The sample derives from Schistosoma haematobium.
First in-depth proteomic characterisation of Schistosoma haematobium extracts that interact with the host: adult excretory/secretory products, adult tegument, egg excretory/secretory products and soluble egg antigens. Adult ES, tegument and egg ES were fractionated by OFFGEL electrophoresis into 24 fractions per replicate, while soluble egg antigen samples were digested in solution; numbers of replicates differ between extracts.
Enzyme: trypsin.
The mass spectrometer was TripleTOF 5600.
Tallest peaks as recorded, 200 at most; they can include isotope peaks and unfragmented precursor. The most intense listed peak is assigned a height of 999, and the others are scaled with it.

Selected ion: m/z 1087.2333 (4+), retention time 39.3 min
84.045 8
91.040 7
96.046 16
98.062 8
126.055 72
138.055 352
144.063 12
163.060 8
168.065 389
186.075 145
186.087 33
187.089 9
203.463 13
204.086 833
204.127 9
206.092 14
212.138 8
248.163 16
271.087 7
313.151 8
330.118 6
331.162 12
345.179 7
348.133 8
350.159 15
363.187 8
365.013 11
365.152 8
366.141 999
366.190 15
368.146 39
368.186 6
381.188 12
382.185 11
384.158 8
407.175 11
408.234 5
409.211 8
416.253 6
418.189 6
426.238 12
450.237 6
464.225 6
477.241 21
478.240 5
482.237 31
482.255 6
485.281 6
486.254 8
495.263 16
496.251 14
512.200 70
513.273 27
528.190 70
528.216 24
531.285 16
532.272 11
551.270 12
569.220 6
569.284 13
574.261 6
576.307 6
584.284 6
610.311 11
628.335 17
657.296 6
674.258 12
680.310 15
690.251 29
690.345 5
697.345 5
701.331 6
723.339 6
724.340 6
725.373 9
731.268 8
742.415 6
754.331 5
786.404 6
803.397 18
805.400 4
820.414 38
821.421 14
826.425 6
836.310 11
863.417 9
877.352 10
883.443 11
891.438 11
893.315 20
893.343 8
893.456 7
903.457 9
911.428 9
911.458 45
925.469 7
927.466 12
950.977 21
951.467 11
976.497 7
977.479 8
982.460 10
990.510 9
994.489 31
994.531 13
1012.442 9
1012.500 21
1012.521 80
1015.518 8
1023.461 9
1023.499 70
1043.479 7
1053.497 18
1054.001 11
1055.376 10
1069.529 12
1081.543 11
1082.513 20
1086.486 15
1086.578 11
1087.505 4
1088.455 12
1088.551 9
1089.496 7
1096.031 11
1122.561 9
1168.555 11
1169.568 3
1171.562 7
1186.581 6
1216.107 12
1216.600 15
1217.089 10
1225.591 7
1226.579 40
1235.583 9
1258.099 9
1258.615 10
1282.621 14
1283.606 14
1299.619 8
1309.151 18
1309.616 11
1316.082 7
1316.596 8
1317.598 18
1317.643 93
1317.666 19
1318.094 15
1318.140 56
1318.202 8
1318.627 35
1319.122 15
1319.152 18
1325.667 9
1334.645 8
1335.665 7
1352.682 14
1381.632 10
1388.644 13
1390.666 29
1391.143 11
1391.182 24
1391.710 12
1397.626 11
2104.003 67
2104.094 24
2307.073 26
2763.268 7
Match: SVGSLSPPWTPGSVC(cam)VPFVNDTK carrying about 1915 Da of N-glycan of unsettled composition (good)
Neutral mass: 4344.904 Da
Peak annotations:
y2 248.163
y7 820.414
y17²⁺ 950.977
y18²⁺ 994.489
b4 331.162
b6 531.285
b7 628.335
b9 911.458
b10 1012.500
b14 1352.682
y3-H2O 345.179
y7-NH3 803.397
b5-H2O 426.238
b6-H2O 513.273
b7-H2O 610.311
ox HexNAc fragment 138.055
ox HexNAc fragment 144.063
ox HexNAc-2H2O 168.065
ox HexNAc-H2O 186.075
ox HexNAc 204.086
ox HexHexNAc 366.141
ox HexHexNAcFuc 512.200
ox Hex2HexNAc 528.190
Y1+Fuc³⁺ 927.466
Y0²⁺ 1216.107
Y1²⁺ 1317.643
Y1+Fuc²⁺ 1390.666
y7 iso1 821.421
Y0²⁺ iso1 1216.600
Y1²⁺ iso1 1318.140